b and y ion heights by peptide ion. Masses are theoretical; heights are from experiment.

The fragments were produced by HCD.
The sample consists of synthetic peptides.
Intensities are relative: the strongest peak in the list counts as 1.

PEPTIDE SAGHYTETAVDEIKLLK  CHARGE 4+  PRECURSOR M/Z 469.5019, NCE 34
147.11 | 0.38 y(1)
159.08 | 0.29 b(2)
187.14 | 0.02 y(3)(2+)
216.10 | 0.01 b(3)
251.19 | 0.01 y(4)(2+)
260.20 | 0.22 y(2)
307.73 | 0.07 y(5)(2+)
309.14 | 0.01 b(6)(2+)
353.16 | 0.20 b(4)
372.25 | 0.04 y(6)(2+)
373.28 | 0.28 y(3)
373.66 | 0.02 b(7)(2+)
424.18 | 0.03 b(8)(2+)
429.77 | 0.36 y(7)(2+)
479.30 | 0.36 y(8)(2+)
501.38 | 0.36 y(4)
514.82 | 0.17 y(9)(2+)
516.22 | 0.17 b(5)
553.97 | 0.02 y(14)(3+)
565.34 | 0.11 y(10)(2+)
572.98 | 0.03 y(15)(3+)
596.66 | 0.04 y(16)(3+)
614.46 | 0.28 y(5)
617.27 | 0.15 b(6)
629.87 | 0.03 y(11)(2+)
631.27 | 0.02 b(12)(2+)
680.39 | 0.07 y(12)(2+)
743.50 | 0.27 y(6)
746.31 | 0.16 b(7)
761.92 | 0.03 y(13)(2+)
847.36 | 0.04 b(8)
858.53 | 1.00 y(7)
918.40 | 0.05 b(9)
957.60 | 0.31 y(8)
1028.64 | 0.06 y(9)
1129.68 | 0.03 y(10)
1258.73 | 0.01 y(11)

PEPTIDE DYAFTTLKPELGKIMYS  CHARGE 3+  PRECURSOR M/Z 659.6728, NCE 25
106.05 | 0.08 y(1)
269.11 | 0.07 y(2)
279.10 | 0.86 b(2)
350.13 | 0.74 b(3)
400.15 | 0.05 y(3)
470.74 | 0.01 b(8)(2+)
470.74 | 0.01 y(8)(2+)
497.20 | 0.09 b(4)
519.27 | 0.19 b(9)(2+)
519.27 | 0.19 y(9)(2+)
583.32 | 0.12 y(10)(2+)
598.25 | 0.04 b(5)
639.86 | 0.08 y(11)(2+)
690.38 | 0.29 y(12)(2+)
698.35 | 0.07 y(6)
699.30 | 0.02 b(6)
740.91 | 0.94 y(13)(2+)
789.43 | 0.08 b(14)(2+)
811.44 | 0.03 y(7)
814.44 | 0.89 y(14)(2+)
849.96 | 1.00 y(15)(2+)
854.95 | 0.02 b(15)(2+)
940.48 | 0.02 b(8)
940.48 | 0.02 y(8)
1037.53 | 0.19 b(9)
1037.53 | 0.19 y(9)

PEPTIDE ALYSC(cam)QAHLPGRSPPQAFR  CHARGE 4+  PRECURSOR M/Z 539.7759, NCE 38
175.12 | 0.34 y(1)
185.13 | 0.24 b(2)
322.19 | 0.07 y(2)
358.20 | 0.08 y(6)(2+)
409.23 | 0.06 y(11)(3+)
435.22 | 0.04 b(4)
508.28 | 0.15 y(9)(2+)
521.28 | 0.06 y(4)
556.80 | 1.00 y(10)(2+)
574.63 | 0.12 y(15)(3+)
603.64 | 0.42 y(16)(3+)
613.34 | 0.49 y(11)(2+)
618.34 | 0.13 y(5)
657.99 | 0.10 y(17)(3+)
681.87 | 0.57 y(12)(2+)
715.39 | 0.17 y(6)
717.39 | 0.58 y(13)(2+)
781.42 | 0.38 y(14)(2+)
802.42 | 0.13 y(7)
818.41 | 0.06 b(15)(2+)
861.44 | 0.28 y(15)(2+)
904.95 | 0.30 y(16)(2+)

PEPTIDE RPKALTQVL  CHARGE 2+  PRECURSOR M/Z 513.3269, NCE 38
132.10 | 0.30 y(1)
227.15 | 0.01 b(4)(2+)
231.17 | 0.29 y(2)
254.16 | 0.21 b(2)
283.69 | 0.06 b(5)(2+)
334.22 | 0.09 b(6)(2+)
382.26 | 0.08 b(3)
398.25 | 0.24 b(7)(2+)
435.28 | 0.04 y(8)(2+)
447.78 | 0.07 b(8)(2+)
453.29 | 0.20 b(4)
566.38 | 0.41 b(5)
667.42 | 0.23 b(6)
795.48 | 1.00 b(7)
894.55 | 0.08 b(8)

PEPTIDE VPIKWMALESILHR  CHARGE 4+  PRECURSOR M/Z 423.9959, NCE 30
156.59 | 0.04 y(2)(2+)
175.12 | 0.41 y(1)
197.13 | 0.04 b(2)
213.13 | 0.12 y(3)(2+)
269.68 | 0.03 y(4)(2+)
312.18 | 0.53 y(2)
313.19 | 0.15 y(5)(2+)
377.71 | 0.09 y(6)(2+)
378.22 | 0.03 b(6)(2+)
425.26 | 1.00 y(3)
434.26 | 0.09 y(7)(2+)
461.92 | 0.03 y(11)(3+)
469.77 | 0.14 y(8)(2+)
470.28 | 0.04 b(8)(2+)
531.97 | 0.04 y(13)(3+)
535.29 | 0.05 y(9)(2+)
538.35 | 0.27 y(4)
625.38 | 0.92 y(5)
628.33 | 0.11 y(10)(2+)
692.38 | 0.17 y(11)(2+)
754.42 | 0.70 y(6)
755.43 | 0.23 b(6)
867.50 | 0.20 y(7)
938.54 | 0.22 y(8)
939.55 | 0.08 b(8)
1069.58 | 0.14 y(9)

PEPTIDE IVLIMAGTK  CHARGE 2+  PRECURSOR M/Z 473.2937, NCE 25
147.11 | 0.01 y(1)
213.16 | 0.37 b(2)
248.16 | 0.01 y(2)
305.18 | 0.02 y(3)
326.24 | 0.06 b(3)
367.22 | 0.03 y(7)(2+)
376.22 | 0.04 y(4)
416.75 | 0.01 y(8)(2+)
439.33 | 0.01 b(4)
507.26 | 0.14 y(5)
620.34 | 0.20 y(6)
641.41 | 0.01 b(6)
733.43 | 1.00 y(7)
832.50 | 0.12 y(8)

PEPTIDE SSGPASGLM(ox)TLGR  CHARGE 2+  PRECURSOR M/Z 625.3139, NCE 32
175.07 | 0.06 b(2)
175.12 | 0.45 y(1)
232.14 | 0.25 y(2)
329.15 | 0.04 b(4)
345.22 | 0.07 y(3)
400.18 | 0.07 b(5)
425.73 | 0.03 y(8)(2+)
446.27 | 0.22 y(4)
487.21 | 0.03 b(6)
509.77 | 0.81 y(10)(2+)
538.28 | 0.48 y(11)(2+)
581.80 | 0.04 y(12)(2+)
593.31 | 0.28 y(5)
657.32 | 0.03 b(8)
706.39 | 0.17 y(6)
763.41 | 0.83 y(7)
850.45 | 1.00 y(8)
921.48 | 0.41 y(9)
1018.53 | 0.17 y(10)
1075.56 | 0.10 y(11)

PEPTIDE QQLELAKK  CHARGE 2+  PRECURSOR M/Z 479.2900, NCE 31
147.11 | 0.98 y(1)
257.12 | 0.19 b(2)
275.21 | 0.55 y(2)
346.24 | 0.46 y(3)
351.23 | 0.14 y(6)(2+)
459.33 | 0.63 y(4)
588.37 | 0.70 y(5)
701.46 | 1.00 y(6)
811.47 | 0.15 b(7)

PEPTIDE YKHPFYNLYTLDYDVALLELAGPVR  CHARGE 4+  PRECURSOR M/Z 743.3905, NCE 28
175.12 | 0.07 y(1)
292.17 | 0.01 b(2)
306.70 | 0.02 y(6)(2+)
371.24 | 0.18 y(3)
427.76 | 0.02 y(8)(2+)
428.26 | 1.00 y(4)
499.30 | 0.57 y(5)
532.27 | 0.03 b(8)(2+)
611.95 | 0.02 b(14)(3+)
612.38 | 0.33 y(6)
613.80 | 0.05 b(9)(2+)
644.98 | 0.04 b(15)(3+)
664.33 | 0.05 b(10)(2+)
668.66 | 0.09 b(16)(3+)
673.35 | 0.02 b(5)
706.35 | 0.06 b(17)(3+)
720.87 | 0.05 b(11)(2+)
741.43 | 0.44 y(7)
778.38 | 0.11 b(12)(2+)
854.51 | 0.23 y(8)
859.91 | 0.05 b(13)(2+)
917.43 | 0.34 b(14)(2+)
966.96 | 0.22 b(15)(2+)
1002.48 | 0.55 b(16)(2+)
1038.63 | 0.04 y(10)
1059.02 | 0.38 b(17)(2+)
1115.56 | 0.10 b(18)(2+)
1180.09 | 0.22 b(19)(2+)
1226.60 | 0.02 b(9)

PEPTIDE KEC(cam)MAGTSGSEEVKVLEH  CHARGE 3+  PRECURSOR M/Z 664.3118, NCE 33
156.08 | 1.00 y(1)
258.14 | 0.05 b(2)
285.12 | 0.16 y(2)
310.63 | 0.01 b(5)(2+)
313.19 | 0.03 y(5)(2+)
339.14 | 0.01 b(6)(2+)
362.72 | 0.04 y(6)(2+)
389.66 | 0.01 b(7)(2+)
398.20 | 0.16 y(3)
418.18 | 0.04 b(3)
427.24 | 0.02 y(7)(2+)
491.76 | 0.02 y(8)(2+)
497.27 | 0.15 y(4)
535.28 | 0.03 y(9)(2+)
549.22 | 0.05 b(4)
563.79 | 0.04 y(10)(2+)
607.31 | 0.05 y(11)(2+)
620.25 | 0.08 b(5)
625.37 | 0.19 y(5)
634.25 | 0.01 b(12)(2+)
657.83 | 0.02 y(12)(2+)
677.27 | 0.05 b(6)
686.34 | 0.05 y(13)(2+)
721.86 | 0.04 y(14)(2+)
724.44 | 0.08 y(6)
778.32 | 0.06 b(7)
787.38 | 0.01 y(15)(2+)
797.37 | 0.03 b(15)(2+)
853.48 | 0.07 y(7)
853.91 | 0.01 b(16)(2+)
865.35 | 0.02 b(8)
867.40 | 0.02 y(16)(2+)
918.43 | 0.02 b(17)(2+)
922.38 | 0.04 b(9)
982.52 | 0.03 y(8)
1009.41 | 0.03 b(10)
1126.57 | 0.04 y(10)
1138.45 | 0.03 b(11)
1213.61 | 0.02 y(11)
1267.49 | 0.04 b(12)
1314.65 | 0.01 y(12)
1366.56 | 0.03 b(13)
1371.68 | 0.01 y(13)